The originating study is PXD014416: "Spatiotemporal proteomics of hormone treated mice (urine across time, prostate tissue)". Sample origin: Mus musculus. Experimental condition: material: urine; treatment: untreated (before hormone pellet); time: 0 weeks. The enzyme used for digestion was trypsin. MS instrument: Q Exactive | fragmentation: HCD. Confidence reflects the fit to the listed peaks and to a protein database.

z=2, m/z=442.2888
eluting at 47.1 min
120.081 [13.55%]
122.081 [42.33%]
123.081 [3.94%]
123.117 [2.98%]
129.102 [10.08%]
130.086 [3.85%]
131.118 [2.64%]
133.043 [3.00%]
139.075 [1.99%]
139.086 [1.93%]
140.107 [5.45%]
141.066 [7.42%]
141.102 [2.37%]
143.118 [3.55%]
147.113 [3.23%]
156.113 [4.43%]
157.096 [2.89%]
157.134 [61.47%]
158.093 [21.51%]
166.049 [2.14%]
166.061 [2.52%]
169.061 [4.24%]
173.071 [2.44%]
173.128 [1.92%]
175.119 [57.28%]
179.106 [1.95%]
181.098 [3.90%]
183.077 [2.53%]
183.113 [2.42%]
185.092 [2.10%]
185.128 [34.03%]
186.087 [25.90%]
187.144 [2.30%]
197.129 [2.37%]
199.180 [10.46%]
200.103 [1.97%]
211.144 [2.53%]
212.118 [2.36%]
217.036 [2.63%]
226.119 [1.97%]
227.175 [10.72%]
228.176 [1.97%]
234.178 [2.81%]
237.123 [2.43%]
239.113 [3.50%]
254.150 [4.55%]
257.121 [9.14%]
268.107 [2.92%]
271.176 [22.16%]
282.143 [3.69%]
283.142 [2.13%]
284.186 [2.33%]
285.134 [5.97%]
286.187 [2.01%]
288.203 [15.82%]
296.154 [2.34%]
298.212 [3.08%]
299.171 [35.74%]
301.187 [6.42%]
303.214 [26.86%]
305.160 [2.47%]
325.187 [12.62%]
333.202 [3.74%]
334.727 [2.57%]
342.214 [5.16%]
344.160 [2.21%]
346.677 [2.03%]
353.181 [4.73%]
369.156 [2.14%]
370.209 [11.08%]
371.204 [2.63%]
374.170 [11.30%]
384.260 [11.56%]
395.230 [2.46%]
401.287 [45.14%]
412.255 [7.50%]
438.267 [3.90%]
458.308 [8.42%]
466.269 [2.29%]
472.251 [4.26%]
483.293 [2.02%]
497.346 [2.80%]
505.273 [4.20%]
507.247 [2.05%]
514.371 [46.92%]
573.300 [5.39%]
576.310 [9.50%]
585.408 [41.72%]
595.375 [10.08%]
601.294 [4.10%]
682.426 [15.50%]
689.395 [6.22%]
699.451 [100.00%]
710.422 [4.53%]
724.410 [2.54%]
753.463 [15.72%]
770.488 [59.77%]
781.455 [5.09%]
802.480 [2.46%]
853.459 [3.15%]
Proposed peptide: LANAIIIR
Posterior probability: 0.99
Competing matches: none in contention
Mass error: -2.3 ppm; Share of listed intensity explained: 66%; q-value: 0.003; Protein's organism: Mus musculus; Peptide ends: one end was not made by the enzyme; Stretches of unproven order: none
Fragment assignments: a2 157.134 | y1-17 158.093 | y1 175.119 | b2 185.128 | internal AN 186.087 | internal II-28 199.180 | internal II 227.175 | a3 271.176 | b3-17 282.143 | y2 288.203 | internal AII 298.212 | b3 299.171 | a4 342.214 | b4-17 353.181 | b4 370.209 | y3-17 384.260 | y3 401.287 | internal NAII 412.255 | b5-17 466.269 | b5 483.293 | y4-17 497.346 | y4 514.371 | y5 585.408 | y6-17 682.426 | y6 699.451 | y7-17 753.463 | y7 770.488